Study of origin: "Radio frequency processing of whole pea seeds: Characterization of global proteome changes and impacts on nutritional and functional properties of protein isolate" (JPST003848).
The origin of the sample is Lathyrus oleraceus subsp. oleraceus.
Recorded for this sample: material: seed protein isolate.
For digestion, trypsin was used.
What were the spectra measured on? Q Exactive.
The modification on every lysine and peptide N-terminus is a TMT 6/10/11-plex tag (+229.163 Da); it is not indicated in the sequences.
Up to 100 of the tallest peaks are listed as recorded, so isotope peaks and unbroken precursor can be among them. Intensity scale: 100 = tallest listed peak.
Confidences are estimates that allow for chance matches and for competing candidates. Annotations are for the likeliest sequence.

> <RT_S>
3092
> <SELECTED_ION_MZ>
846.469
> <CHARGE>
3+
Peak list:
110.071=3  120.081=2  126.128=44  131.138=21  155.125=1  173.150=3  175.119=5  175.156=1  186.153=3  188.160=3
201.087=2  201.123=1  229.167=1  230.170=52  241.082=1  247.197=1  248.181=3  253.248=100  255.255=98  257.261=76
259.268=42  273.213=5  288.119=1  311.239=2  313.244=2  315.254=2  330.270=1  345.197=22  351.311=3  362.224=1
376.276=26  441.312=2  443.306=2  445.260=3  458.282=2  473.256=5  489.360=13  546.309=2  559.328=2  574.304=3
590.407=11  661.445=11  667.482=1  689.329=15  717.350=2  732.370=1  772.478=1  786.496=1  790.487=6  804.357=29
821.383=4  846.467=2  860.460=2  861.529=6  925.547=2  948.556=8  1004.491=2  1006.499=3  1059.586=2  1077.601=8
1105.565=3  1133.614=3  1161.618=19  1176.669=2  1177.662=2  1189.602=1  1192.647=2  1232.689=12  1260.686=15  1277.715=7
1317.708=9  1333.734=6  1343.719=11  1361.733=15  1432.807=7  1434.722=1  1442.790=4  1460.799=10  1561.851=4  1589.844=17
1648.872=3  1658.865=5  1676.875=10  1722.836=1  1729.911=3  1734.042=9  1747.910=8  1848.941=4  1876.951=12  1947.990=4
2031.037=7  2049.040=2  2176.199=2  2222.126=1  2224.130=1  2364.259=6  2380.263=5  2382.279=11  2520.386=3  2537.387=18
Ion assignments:
m/z 126.128: reporter ion
m/z 131.138: reporter ion
m/z 230.170: whole tag
m/z 288.119: internal-ESA
m/z 345.197: b1
m/z 376.276: y1
m/z 445.260: a2
m/z 473.256: b2
m/z 489.360: y2
m/z 546.309: a3
m/z 574.304: b3
m/z 590.407: y3
m/z 661.445: y4
m/z 689.329: b4
m/z 772.478: y5-H2O
m/z 790.487: y5
m/z 804.357: b5
m/z 846.467: precursor 3+
m/z 861.529: y6
m/z 948.556: y7
m/z 1059.586: y8-H2O
m/z 1077.601: y8
m/z 1133.614: a6
m/z 1161.618: b6
m/z 1176.669: y9
m/z 1177.662: y9 isotope
m/z 1232.689: a7
m/z 1260.686: b7
m/z 1277.715: y10
m/z 1333.734: a8
m/z 1343.719: b8-H2O
m/z 1361.733: b8
m/z 1432.807: a9
m/z 1442.790: b9-H2O
m/z 1460.799: b9
m/z 1561.851: a10
m/z 1589.844: b10
m/z 1648.872: a11
m/z 1658.865: b11-H2O
m/z 1676.875: b11
m/z 1729.911: b12-H2O
m/z 1734.042: y12
m/z 1747.910: b12
m/z 1876.951: b13
m/z 1947.990: b14
m/z 2031.037: b15-H2O
m/z 2049.040: b15
m/z 2537.387: precursor
Candidates, best first:
1) DQTDDKVTVESAEATLK, confident, 99%
Modified residues: only the fixed ones | Elemental formula: C100[13C]12H188N23[15N]3O39 | Intensity explained: 54% | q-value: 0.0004 | Precursor neutral mass: 2536.385 Da